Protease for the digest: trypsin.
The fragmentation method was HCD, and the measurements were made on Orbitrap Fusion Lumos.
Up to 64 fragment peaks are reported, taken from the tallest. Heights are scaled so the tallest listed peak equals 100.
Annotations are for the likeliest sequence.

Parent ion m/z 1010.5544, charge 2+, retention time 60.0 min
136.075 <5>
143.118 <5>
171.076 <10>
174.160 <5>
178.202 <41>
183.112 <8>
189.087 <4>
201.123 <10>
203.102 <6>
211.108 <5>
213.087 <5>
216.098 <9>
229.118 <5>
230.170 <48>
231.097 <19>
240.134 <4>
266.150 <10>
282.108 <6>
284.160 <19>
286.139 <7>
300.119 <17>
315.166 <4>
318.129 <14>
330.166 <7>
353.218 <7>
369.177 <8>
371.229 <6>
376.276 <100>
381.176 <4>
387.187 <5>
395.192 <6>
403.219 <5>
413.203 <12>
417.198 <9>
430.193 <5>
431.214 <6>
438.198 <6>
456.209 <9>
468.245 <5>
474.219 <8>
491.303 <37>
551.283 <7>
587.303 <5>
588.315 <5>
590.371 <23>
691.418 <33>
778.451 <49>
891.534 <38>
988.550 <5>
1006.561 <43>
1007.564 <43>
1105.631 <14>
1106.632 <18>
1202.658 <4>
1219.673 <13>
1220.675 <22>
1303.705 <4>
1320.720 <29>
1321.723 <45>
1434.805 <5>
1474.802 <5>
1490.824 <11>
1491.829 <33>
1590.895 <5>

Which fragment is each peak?
376.276 is y1 +K[+229.1629]; 491.303 is y2 +D; 590.371 is y3 +V; 691.418 is y4 +T; 778.451 is y5 +S; 891.534 is y6 +L; 1006.561 is y7 +D; 1105.631 is y8 +V; 1219.673 is y9 +N; 1320.720 is y10 +T; 1490.824 is y12 +GI; 201.123 is b2 +IS; 431.214 is b4 +TE; 587.303 is b6 +VG; 988.550 is y7-18; 1303.705 is y10-17; 183.112 is b2-18; 284.160 is b3-18; 413.203 is b4-18; 403.219 is a4; 171.076 is int. ST-18; 189.087 is int. ST; 203.102 is int. TE-28; 211.108 is int. EV-18; 213.087 is int. TE-18; 216.098 is int. TN; 229.118 is int. EV; 231.097 is int. TE; 286.139 is int. EVG; 300.119 is int. STE-18; 315.166 is int. TNV; 318.129 is int. STE; 330.166 is int. TEV; 371.229 is int. VGIT; 387.187 is int. TEVG; 417.198 is int. STEV; 430.193 is int. TNVD; 230.170 is intact tag; 1007.564 is y7 M+1; 1106.632 is y8 M+1; 1321.723 is y10 M+1

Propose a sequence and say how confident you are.
ISTEVGITNVDLSTVDK[+229.1629] - 99%